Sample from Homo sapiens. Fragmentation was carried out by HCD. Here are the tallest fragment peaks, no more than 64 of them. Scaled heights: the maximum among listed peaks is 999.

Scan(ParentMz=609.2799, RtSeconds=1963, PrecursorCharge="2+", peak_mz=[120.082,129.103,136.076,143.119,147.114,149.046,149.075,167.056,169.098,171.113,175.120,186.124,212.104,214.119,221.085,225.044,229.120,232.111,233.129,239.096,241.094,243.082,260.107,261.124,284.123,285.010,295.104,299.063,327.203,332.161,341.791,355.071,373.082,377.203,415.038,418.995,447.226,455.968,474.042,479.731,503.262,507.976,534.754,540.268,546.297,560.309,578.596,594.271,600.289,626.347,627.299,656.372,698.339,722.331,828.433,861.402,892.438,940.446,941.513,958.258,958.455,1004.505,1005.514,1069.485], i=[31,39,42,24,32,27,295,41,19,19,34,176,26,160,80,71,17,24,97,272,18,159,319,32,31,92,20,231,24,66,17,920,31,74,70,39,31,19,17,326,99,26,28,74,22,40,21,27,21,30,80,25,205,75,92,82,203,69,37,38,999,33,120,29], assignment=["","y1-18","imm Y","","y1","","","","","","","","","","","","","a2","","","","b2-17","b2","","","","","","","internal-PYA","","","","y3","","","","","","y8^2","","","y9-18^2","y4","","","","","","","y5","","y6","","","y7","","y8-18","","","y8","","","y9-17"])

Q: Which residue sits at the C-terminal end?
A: It is lysine (K).

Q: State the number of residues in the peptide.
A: A total of 10 residues.

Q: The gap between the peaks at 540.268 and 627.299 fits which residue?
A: The step is 87.031; serine (S) has residue mass 87.032 and matches it.

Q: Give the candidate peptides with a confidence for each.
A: MQPYASYTEK, very strong

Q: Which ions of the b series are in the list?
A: b2.